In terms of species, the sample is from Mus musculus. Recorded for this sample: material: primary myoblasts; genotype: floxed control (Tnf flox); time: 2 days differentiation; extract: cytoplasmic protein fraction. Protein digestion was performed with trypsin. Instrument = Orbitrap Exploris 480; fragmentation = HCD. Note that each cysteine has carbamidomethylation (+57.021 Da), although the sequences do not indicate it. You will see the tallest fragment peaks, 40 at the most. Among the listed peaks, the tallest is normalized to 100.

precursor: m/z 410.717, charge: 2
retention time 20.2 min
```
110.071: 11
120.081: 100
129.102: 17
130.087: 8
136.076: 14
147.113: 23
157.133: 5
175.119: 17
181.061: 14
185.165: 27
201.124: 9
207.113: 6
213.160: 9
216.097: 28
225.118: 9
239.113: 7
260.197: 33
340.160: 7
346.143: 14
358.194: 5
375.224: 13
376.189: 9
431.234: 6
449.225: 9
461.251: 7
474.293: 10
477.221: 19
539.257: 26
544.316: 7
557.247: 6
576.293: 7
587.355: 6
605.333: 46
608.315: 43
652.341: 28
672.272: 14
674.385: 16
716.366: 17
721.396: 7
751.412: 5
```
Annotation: 147.11: y1 +K, 260.20: y2 +L, 375.22: y3 +D, 474.29: y4 +V, 605.33: y5 +M, 216.10: b2 +SQ, 129.10: y1-H2O, 130.09: y1-NH3, 358.19: y3-NH3, 716.37: y6-NH3, 346.14: MVD internal
Candidates, best first: {"SQMVDLK": "secure, 99%"}
Mods: none; Theoretical neutral mass: 819.4160 Da; Bonds covered: 5 of 6; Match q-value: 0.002; Protein: F-box only protein 6 (Fbxo6, Q9QZN4); Protein's organism: Mus musculus; Order taken from the database: S1-Q2